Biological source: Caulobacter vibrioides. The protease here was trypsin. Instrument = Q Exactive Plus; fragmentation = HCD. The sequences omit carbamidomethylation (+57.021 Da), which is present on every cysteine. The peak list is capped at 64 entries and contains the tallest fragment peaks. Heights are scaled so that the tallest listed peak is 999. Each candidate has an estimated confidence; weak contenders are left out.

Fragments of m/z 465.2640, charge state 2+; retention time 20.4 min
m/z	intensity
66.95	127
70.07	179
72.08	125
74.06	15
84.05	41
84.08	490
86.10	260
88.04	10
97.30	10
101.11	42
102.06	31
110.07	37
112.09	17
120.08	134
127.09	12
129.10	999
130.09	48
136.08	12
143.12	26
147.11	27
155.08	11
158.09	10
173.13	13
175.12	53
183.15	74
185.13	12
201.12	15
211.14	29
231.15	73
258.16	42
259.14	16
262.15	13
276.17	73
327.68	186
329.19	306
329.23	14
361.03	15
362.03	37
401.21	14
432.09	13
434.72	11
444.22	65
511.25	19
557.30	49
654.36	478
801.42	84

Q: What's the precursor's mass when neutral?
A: 928.513 Da, which is the difference m/z − 1.00728 multiplied by 2.

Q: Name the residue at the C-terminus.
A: Arginine, symbol R.

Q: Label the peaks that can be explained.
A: {"175.12": "y1 +R", "329.19": "y3 +GP", "444.22": "y4 +D", "557.30": "y5 +I", "654.36": "y6 +P", "327.68": "y6++", "801.42": "y7 +F", "401.21": "y7++", "276.17": "b2 +KF", "158.09": "y1-NH3", "258.16": "b2-H2O", "259.14": "b2-NH3", "101.11": "a1", "127.09": "int. GP-CO", "155.08": "int. GP", "183.15": "int. PI-CO", "211.14": "int. PI", "70.07": "immonium P", "84.08": "immonium K-NH3", "86.10": "immonium L/I", "88.04": "immonium D", "112.09": "immonium R-NH3", "120.08": "immonium F"}

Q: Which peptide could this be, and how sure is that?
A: KFPIDGPR, probability 99%

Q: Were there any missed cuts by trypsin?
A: The number of missed sites is 1: after K1.

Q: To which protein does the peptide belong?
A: Phosphoribosylformylglycinamidine synthase subunit PurL (purL, Q9A5F0), residues 64 to 71.